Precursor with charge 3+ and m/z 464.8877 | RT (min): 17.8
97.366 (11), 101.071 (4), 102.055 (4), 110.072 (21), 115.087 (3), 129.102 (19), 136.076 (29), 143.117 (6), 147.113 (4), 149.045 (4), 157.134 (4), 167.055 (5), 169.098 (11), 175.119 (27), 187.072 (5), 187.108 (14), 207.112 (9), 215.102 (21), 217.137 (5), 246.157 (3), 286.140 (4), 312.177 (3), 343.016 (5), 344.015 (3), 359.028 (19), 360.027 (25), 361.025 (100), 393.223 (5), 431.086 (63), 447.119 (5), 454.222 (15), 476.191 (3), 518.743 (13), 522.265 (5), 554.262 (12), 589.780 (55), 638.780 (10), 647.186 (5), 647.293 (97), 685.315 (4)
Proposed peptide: VDAAENRDEFAR, 99%
Molecular formula: C57H89N19O22; Theoretical neutral mass: 1391.6430 Da; Error: -1.2 ppm; Explained intensity: 44%; Cleavages seen: 9 of 11; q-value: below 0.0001; Protein: Transketolase (Pden_1275, A1B1I6); Taxon: Paracoccus denitrificans
Peak assignments:
- imm(E), 102.06
- y1, 175.12
- internal-DA, 187.07
- a2, 187.11
- b2, 215.10
- y2, 246.16
- b3, 286.14
- y3, 393.22
- y7++, 454.22
- y8++, 518.74
- y4, 522.27
- y9++, 554.26
- y10++, 589.78
- y11-NH3++, 638.78
- y11++, 647.29

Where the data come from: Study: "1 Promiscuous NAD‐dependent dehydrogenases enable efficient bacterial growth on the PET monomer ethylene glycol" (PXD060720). Derived from Paracoccus denitrificans SD1. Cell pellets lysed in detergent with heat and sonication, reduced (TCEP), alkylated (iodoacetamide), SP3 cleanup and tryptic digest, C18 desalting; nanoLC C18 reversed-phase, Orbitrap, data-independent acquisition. For digestion, trypsin was used. Acquisition details: instrument Orbitrap Exploris 480, fragmentation HCD.